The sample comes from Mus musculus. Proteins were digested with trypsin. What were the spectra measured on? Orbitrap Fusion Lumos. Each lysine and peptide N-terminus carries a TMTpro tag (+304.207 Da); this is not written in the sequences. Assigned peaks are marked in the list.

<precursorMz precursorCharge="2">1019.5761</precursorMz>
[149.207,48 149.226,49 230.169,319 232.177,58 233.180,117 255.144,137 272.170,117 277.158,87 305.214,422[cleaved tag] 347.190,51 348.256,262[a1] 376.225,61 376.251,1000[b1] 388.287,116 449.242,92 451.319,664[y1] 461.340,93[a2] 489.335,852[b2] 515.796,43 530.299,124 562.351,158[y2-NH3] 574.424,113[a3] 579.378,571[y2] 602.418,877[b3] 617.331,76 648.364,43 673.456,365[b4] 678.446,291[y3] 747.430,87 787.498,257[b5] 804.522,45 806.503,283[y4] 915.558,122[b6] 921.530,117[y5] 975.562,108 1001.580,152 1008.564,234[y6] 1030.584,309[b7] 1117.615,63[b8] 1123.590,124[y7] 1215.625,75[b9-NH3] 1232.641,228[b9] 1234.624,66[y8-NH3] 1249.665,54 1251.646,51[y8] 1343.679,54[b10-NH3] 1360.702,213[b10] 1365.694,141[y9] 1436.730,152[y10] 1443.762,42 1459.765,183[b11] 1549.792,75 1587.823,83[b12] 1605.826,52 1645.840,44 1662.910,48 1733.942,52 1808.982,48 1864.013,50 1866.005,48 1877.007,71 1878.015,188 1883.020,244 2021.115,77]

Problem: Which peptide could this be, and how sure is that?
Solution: ALLANQDSDQVQK - very strong, 99%

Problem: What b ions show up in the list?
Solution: b1, b2, b3, b4, b5, b6, b7, b8, b9, b10, b11 and b12.

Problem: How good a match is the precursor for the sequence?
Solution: The m/z should be 1019.5749 in theory, so the error is +1.2 ppm.